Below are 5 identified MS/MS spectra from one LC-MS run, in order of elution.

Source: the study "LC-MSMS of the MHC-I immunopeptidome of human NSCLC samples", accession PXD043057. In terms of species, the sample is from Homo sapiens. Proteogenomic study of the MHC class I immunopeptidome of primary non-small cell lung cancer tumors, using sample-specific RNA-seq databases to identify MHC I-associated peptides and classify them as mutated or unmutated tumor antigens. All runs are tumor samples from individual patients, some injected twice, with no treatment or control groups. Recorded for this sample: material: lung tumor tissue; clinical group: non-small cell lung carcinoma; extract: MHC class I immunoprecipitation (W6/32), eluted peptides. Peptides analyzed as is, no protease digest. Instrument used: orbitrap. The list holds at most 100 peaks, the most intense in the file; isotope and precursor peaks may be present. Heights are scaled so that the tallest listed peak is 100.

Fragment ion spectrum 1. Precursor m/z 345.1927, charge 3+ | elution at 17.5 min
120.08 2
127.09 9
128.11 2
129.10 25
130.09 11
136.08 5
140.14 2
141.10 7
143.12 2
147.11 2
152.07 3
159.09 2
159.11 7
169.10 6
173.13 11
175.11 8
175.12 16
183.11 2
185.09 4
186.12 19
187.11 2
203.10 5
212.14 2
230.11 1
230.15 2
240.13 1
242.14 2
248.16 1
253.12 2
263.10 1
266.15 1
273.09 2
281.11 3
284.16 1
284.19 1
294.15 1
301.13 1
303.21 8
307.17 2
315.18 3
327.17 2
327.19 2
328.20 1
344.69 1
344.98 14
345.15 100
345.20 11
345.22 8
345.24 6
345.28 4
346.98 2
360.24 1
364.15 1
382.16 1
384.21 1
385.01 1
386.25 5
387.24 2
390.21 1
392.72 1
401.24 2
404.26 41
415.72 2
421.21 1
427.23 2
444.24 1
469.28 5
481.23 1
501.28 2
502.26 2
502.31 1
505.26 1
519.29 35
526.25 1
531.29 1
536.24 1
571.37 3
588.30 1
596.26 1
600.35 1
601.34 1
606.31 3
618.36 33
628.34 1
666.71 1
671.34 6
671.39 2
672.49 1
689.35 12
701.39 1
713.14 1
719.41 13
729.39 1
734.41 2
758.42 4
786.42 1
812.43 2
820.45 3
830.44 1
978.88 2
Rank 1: NVTTVDTKR
Match confidence: 99%
Also possible: none found
Peak identities: 404.26 = y3+ | 519.29 = y4+ | 618.36 = y5+ | 186.12 = a2+ | 175.12 = y1+ | 719.41 = y6+ | 303.21 = y2+ | 175.11 = int. TT-CO | 203.10 = int. TT | 386.25 = y3-H2O+ | 185.09 = int. TT-H2O | 820.45 = y7+ | 401.24 = int. VTTV | 502.26 = y4-NH3+ | 387.24 = y3-NH3+ | 501.28 = y4-H2O+ | 212.14 = int. TK-H2O | 230.15 = int. TK | 601.34 = y5-NH3+ | 600.35 = y5-H2O+ | 701.39 = y6-H2O+ | 444.24 = int. VDTK

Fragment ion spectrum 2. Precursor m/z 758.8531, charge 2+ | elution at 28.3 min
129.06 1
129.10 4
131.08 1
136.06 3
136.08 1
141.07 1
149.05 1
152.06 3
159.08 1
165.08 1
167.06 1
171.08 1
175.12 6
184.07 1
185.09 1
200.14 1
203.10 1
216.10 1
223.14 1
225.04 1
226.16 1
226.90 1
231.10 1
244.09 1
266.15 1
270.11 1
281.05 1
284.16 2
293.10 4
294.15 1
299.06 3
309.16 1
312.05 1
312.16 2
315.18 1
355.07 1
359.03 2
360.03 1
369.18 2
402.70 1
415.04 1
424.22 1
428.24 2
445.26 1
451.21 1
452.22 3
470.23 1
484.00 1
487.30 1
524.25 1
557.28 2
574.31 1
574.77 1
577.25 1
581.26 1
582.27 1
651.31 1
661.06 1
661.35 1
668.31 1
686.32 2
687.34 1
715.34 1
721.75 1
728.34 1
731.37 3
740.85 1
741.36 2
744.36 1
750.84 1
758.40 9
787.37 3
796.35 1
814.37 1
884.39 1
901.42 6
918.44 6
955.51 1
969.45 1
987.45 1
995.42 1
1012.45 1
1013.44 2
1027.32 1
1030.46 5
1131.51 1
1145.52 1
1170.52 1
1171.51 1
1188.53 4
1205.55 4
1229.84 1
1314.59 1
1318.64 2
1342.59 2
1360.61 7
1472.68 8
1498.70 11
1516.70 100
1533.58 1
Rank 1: [-17.0265]-QSIGTENTEENRR
Match confidence: 99%
Also possible: none found
Peak identities: 1516.70 = p+ | 918.44 = y7+ | 175.12 = y1+ | 901.42 = y7-NH3+ | 1030.46 = y8-NH3+ | 1188.53 = y10-NH3+ | 1205.55 = y10+ | 452.22 = b5-H2O+ | 787.37 = y6-NH3+ | 686.32 = y5-NH3+ | 369.18 = b4+ | 557.28 = y4-NH3+ | 1342.59 = b12+ | 284.16 = a3+ | 312.16 = b3+ | 428.24 = y3-NH3+ | 1318.64 = y11+ | 581.26 = b6-H2O+ | 1131.51 = y9-NH3+ | 470.23 = b5+ | 524.25 = y8++ | 445.26 = y3+ | 294.15 = b3-H2O+ | 451.21 = y7-NH3++ | 402.70 = y6++ | 1314.59 = a12+ | 574.77 = y9++ | 814.37 = b8+ | 574.31 = y4+ | 171.08 = a2+ | 796.35 = b8-H2O+ | 651.31 = y11-NH3++

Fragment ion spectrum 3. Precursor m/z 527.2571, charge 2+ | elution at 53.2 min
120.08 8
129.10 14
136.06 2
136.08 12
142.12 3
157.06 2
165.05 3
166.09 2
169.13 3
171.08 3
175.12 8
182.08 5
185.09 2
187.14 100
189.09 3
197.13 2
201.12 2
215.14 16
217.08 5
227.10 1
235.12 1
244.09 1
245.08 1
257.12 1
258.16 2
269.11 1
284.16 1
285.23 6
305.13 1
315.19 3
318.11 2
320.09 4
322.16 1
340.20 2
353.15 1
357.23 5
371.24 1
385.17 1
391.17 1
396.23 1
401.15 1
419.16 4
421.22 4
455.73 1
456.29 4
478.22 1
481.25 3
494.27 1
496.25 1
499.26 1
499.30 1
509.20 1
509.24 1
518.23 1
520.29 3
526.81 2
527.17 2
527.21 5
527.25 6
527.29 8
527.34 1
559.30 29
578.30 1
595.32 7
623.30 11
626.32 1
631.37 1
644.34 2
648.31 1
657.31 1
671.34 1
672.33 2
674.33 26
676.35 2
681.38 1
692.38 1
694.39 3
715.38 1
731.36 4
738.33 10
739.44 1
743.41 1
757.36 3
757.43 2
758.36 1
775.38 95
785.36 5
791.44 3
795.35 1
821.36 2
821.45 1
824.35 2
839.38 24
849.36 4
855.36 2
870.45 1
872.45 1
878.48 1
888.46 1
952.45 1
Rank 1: TLTDCVVM[+15.9949]R
Match confidence: 99%
Also possible: none found
Peak identities: 187.14 = a2+ | 775.38 = y7-CH4SO+ | 559.30 = y5-CH4SO+ | 674.33 = y6-CH4SO+ | 839.38 = y7+ | 215.14 = b2+ | 623.30 = y5+ | 738.33 = y6+ | 175.12 = y1+ | 357.23 = y3-CH4SO+ | 456.29 = y4-CH4SO+ | 419.16 = int. TDCV | 421.22 = y3+ | 320.09 = int. TDC | 520.29 = y4+ | 197.13 = b2-H2O+ | 258.16 = y2-CH4SO+ | 318.11 = int. DCV | 821.36 = y7-H2O+ | 888.46 = y8-CH4SO+ | 322.16 = y2+ | 305.13 = y2-NH3+

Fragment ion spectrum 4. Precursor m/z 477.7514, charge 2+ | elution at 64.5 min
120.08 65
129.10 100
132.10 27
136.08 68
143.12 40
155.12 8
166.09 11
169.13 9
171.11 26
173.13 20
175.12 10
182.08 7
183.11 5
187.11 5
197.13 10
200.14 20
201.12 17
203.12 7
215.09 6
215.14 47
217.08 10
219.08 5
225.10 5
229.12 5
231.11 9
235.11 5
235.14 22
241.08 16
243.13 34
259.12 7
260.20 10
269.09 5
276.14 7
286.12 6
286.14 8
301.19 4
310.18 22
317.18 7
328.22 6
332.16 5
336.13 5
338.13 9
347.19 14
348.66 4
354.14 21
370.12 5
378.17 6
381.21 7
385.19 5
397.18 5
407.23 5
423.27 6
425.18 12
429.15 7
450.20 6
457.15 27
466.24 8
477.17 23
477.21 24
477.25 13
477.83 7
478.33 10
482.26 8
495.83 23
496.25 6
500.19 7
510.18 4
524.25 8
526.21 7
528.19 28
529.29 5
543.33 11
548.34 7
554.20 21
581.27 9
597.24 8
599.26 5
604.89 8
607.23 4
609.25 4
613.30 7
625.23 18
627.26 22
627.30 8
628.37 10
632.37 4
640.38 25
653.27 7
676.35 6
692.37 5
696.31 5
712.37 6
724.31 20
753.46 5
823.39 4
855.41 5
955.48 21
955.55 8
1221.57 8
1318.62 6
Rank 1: LEVMTAKY
Match confidence: 99%
Also possible: none found
Peak identities: 136.08 = immonium Y | 215.14 = a2+ | 243.13 = b2+ | 310.18 = y2+ | 482.26 = y4+ | 381.21 = y3+ | 613.30 = y5+ | 182.08 = y1+ | 712.37 = y6+

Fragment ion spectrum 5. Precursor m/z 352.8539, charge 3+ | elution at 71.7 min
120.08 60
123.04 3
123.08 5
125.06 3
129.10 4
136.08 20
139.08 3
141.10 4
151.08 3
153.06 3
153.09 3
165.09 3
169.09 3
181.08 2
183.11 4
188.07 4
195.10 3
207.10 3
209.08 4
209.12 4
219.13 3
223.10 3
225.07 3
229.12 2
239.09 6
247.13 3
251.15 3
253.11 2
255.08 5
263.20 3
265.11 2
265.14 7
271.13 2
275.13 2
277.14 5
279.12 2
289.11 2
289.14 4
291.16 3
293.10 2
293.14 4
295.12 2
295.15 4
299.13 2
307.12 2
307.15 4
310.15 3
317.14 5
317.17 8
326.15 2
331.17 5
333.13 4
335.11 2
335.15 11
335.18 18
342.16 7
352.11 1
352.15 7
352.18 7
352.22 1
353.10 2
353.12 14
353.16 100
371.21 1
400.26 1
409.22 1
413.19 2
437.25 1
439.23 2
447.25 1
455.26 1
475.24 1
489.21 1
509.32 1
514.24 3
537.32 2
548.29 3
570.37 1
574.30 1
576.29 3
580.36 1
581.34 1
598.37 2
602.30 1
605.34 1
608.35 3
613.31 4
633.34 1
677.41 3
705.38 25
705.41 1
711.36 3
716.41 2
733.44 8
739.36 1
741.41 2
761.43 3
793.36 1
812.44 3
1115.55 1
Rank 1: YTSHLHVSL
Match confidence: 90%
Also possible: none found
Peak identities: 136.08 = immonium Y | 219.13 = y2+ | 711.36 = a6+ | 602.30 = b5+ | 574.30 = a5+ | 739.36 = b6+ | 447.25 = y8++ | 705.41 = y6+ | 489.21 = b4+ | 437.25 = y4-H2O+